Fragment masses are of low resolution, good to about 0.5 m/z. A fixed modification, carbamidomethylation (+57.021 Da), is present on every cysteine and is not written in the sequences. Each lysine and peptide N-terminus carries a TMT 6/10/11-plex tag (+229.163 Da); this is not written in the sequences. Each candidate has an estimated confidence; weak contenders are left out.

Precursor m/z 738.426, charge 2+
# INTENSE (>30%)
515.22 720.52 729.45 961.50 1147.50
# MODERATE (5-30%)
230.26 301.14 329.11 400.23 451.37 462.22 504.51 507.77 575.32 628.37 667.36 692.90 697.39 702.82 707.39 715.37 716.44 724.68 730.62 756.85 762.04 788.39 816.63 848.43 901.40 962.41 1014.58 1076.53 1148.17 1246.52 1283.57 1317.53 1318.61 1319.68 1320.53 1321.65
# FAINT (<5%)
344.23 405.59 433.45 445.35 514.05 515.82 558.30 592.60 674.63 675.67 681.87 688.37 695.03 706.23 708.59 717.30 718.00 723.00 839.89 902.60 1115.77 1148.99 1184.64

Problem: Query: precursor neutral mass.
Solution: By the relation M = (m/z − 1.00728) × 2, M is 1474.837 Da.

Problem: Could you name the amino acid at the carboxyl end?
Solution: Arginine (R).

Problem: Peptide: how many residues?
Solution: The peptide is 11 residues long.

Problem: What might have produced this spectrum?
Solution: VADLCLITSVR (prob. 99%)

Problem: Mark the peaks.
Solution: [(301.14, "a1"), (329.11, "b1"), (344.23, "y3-NH3"), (400.23, "b2"), (462.22, "y4"), (515.22, "b3"), (558.30, "y5-NH3"), (575.32, "y5"), (628.37, "b4"), (688.37, "y6"), (729.45, "p-H2O++"), (788.39, "b5"), (848.43, "y7"), (901.40, "b6"), (961.50, "y8"), (962.41, "y8 isotope"), (1014.58, "b7"), (1076.53, "y9"), (1147.50, "y10"), (1184.64, "b9-H2O")]

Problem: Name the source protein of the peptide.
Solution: Trehalose-phosphatase (TPS2, P31688), residues 436 to 446.

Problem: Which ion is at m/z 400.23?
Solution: What appears at m/z 400.23 is b2, namely the first 2 residues (VA), charge 1+.

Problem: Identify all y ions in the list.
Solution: y4, y5, y6, y7, y8, y9 and y10.